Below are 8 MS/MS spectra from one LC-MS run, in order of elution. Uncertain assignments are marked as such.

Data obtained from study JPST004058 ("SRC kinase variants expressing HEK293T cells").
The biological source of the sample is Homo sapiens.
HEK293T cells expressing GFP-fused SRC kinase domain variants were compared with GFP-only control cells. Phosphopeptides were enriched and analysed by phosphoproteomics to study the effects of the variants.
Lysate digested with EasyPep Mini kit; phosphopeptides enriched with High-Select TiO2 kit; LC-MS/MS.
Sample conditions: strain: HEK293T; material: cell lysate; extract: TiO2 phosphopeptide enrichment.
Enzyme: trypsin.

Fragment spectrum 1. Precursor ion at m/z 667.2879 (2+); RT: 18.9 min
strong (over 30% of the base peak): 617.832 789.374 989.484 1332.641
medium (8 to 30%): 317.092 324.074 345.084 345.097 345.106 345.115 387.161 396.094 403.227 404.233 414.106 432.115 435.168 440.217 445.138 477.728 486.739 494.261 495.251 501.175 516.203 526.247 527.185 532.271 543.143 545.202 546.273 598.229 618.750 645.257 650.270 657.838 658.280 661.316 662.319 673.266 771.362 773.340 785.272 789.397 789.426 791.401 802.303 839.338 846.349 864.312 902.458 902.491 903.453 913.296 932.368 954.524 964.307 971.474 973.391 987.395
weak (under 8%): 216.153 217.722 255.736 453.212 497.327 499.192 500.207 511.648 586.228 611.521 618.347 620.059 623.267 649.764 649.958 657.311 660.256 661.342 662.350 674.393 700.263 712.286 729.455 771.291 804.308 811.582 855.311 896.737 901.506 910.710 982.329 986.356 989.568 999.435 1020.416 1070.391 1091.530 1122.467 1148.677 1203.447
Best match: Y(ph)TSLQEEAQGK
Probability correct: 99%
Chemical formula: C53H85N14O24P
Calculated monoisotopic mass: 1332.5599 Da
Mass error: +1.0 ppm
Peak assignments:
403.227: y(4)
532.271: y(5)
661.316: y(6)
789.374: y(7)
902.458: y(8)
989.484: y(9)
495.251: y(9)^2+
345.084: b(2)
432.115: b(3)
545.202: b(4)
673.266: b(5)
802.303: b(6)
771.362: y(7)-18
971.474: y(9)-18
486.739: y(9)-17^2+
414.106: b(3)-18
527.185: b(4)-18
785.272: b(6)-17
317.092: a(2)
658.280: p-18^2+

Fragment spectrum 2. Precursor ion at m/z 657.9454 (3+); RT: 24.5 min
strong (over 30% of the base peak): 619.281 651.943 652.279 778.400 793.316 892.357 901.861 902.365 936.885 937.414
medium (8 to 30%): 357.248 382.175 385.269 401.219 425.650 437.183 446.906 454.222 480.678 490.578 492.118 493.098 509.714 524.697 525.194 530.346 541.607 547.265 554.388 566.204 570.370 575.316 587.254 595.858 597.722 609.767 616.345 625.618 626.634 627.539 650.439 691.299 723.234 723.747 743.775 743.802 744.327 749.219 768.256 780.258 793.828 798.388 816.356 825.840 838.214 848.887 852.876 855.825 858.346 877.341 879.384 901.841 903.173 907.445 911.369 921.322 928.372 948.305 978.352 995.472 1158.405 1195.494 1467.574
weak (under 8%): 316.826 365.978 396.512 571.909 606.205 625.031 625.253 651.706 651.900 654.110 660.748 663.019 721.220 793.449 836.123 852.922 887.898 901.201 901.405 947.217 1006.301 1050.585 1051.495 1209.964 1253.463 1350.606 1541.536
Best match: VASETHS(ph)EGSEYEELPK
Probability correct: 70%
Other possibilities: VASET(ph)HSEGSEYEELPK, probability 25%; VAS(ph)ETHSEGSEYEELPK, probability 5%
Peak assignments (best match):
357.248: y(3)
778.400: y(6)
907.445: y(7)
454.222: y(7)^2+
1051.495: y(9)
793.316: y(13)^2+
936.885: y(16)^2+
921.322: b(8)
978.352: b(9)
597.722: b(11)^2+
743.775: b(13)^2+
1467.574: y(12)-17
744.327: y(13)-98^2+
892.357: y(15)-18^2+
887.898: y(16)-98^2+
928.372: y(16)-17^2+
480.678: b(9)-18^2+
855.825: b(15)-18^2+
651.943: p-18^3+
652.279: p-17^3+

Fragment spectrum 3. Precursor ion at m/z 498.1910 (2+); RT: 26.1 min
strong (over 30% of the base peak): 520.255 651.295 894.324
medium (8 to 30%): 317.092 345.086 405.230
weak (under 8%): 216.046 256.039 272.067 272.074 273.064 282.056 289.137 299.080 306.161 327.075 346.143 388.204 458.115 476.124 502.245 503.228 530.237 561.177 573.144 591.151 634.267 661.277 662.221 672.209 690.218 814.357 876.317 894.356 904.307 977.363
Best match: TY(ph)MDVMR
Probability correct: 99%
Chemical formula: C38H63N10O15PS2
Calculated monoisotopic mass: 994.3653 Da
Mass error: +2.1 ppm
Peak assignments:
306.161: y(2)
405.230: y(3)
520.255: y(4)
651.295: y(5)
894.324: y(6)
345.086: b(2)
476.124: b(3)
591.151: b(4)
690.218: b(5)
289.137: y(2)-17
388.204: y(3)-17
502.245: y(4)-18
503.228: y(4)-17
634.267: y(5)-17
876.317: y(6)-18
327.075: b(2)-18
458.115: b(3)-18
573.144: b(4)-18
672.209: b(5)-18
317.092: a(2)
662.221: a(5)
346.143: int(MDV)

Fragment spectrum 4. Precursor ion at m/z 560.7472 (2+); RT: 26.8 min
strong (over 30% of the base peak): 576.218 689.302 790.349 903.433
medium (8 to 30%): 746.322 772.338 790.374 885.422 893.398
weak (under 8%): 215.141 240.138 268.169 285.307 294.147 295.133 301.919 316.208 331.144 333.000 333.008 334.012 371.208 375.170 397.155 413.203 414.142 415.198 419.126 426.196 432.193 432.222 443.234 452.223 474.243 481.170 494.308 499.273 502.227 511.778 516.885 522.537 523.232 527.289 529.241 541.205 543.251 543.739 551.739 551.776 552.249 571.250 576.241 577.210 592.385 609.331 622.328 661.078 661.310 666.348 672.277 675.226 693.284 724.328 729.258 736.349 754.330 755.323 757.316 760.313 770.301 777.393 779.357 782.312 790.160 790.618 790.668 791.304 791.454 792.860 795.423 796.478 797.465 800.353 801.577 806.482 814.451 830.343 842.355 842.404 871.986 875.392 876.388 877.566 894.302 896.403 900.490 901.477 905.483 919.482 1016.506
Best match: GC(cam)LTLY(ph)TGR
Probability correct: 99%
Chemical formula: C44H74N13O17PS
Calculated monoisotopic mass: 1119.4784 Da
Mass error: +1.3 ppm
Peak assignments:
576.218: y(4)
689.302: y(5)
790.349: y(6)
903.433: y(7)
452.223: y(7)^2+
331.144: b(3)
432.193: b(4)
672.277: y(5)-17
772.338: y(6)-18
885.422: y(7)-18
523.232: y(8)-18^2+
770.301: b(6)-18
551.739: p-18^2+
215.141: int(LT)
375.170: int(C(cam)LT)
571.250: int(LTLY(ph))

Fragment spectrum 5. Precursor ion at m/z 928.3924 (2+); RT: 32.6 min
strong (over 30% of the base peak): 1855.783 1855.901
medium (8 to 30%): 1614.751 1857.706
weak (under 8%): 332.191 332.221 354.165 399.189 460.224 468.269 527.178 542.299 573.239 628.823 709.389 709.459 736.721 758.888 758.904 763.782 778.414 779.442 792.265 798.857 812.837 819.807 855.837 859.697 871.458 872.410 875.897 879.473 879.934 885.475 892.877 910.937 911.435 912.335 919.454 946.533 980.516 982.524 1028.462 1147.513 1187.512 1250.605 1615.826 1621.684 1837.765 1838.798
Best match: AYHNSPAY(ph)LAY(ph)INAK
Probability correct: 85%
Other possibilities: anything else, probability 15%
Chemical formula: C79H116N20O28P2
Calculated monoisotopic mass: 1854.7743 Da
Mass error: -2.2 ppm
Peak assignments:
332.191: y(3)
1621.684: y(13)
892.877: y(14)^2+
573.239: b(5)
819.807: b(13)^2+
1855.783: p

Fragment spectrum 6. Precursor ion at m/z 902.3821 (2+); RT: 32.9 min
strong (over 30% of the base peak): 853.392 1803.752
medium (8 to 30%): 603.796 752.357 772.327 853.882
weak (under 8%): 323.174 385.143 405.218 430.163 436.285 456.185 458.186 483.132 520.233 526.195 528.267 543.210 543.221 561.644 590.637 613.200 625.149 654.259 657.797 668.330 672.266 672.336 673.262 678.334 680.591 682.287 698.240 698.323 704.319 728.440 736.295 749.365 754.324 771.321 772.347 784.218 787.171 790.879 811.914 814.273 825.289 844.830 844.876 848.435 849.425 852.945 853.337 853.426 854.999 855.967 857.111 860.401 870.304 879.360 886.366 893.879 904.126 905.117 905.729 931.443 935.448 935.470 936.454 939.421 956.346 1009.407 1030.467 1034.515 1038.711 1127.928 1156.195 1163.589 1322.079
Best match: GSS(ph)GNASEVSVAC(cam)LTER
Probability correct: 35%
Other possibilities: GS(ph)SGNASEVSVAC(cam)LTER, probability 30%; GSSGNAS(ph)EVSVAC(cam)LTER, probability 30%
Peak assignments (best match):
405.218: y(3)
678.334: y(5)
749.365: y(6)
848.435: y(7)
935.470: y(8)
1034.515: y(9)
1163.589: y(10)
483.132: b(5)
956.346: b(10)
385.143: b(5)-98
456.185: b(6)-98
543.221: b(7)-98
672.266: b(8)-98
771.321: b(9)-98
853.392: p-98^2+
893.879: p-17^2+

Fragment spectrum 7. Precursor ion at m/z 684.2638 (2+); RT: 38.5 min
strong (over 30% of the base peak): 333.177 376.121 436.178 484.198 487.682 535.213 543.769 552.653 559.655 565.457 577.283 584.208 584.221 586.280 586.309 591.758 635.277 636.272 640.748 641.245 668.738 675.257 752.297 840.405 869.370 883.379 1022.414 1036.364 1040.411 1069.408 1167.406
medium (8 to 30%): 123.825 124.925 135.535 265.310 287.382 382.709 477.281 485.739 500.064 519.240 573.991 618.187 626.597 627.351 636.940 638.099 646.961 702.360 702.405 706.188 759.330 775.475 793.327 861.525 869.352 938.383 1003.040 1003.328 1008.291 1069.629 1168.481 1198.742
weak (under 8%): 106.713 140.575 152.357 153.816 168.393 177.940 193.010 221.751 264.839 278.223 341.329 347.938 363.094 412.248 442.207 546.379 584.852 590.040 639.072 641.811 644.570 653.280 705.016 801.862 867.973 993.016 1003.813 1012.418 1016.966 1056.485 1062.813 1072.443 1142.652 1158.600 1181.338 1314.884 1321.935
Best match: SLMS(ph)SPEDLT(ph)K
Probability correct: 55%
Other possibilities: SLMS(ph)S(ph)PEDLTK, probability 30%; SLMSS(ph)PEDLT(ph)K, probability 5%
Peak assignments (best match):
869.370: y(7)
1036.364: y(8)
1167.406: y(9)
584.208: y(9)^2+
640.748: y(10)^2+
1040.411: b(9)
938.383: y(8)-98
535.213: y(9)-98^2+
591.758: y(10)-98^2+
635.277: p-98^2+
675.257: p-18^2+
641.245: y(10)^2+ isotope

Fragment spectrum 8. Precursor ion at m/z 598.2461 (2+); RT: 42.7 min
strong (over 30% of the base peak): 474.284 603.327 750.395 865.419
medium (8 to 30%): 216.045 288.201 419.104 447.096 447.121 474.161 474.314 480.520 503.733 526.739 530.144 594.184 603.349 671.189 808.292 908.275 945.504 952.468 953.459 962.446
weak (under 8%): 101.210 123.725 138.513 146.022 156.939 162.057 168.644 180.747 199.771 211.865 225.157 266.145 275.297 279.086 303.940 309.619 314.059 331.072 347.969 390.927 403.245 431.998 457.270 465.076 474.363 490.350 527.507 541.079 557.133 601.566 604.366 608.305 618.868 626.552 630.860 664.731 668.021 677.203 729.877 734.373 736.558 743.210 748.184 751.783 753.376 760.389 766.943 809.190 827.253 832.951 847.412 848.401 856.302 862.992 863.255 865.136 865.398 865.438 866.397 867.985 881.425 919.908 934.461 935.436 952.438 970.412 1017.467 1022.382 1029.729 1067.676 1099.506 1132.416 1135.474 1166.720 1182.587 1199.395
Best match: Y(ph)SDFEWLR
Probability correct: 98%
Chemical formula: C53H71N12O18P
Calculated monoisotopic mass: 1194.4747 Da
Mass error: +2.5 ppm
Peak assignments:
288.201: y(2)
474.284: y(3)
603.327: y(4)
750.395: y(5)
865.419: y(6)
952.438: y(7)
331.072: b(2)
908.275: b(6)
847.412: y(6)-18
848.401: y(6)-17
935.436: y(7)-17
216.045: a(1)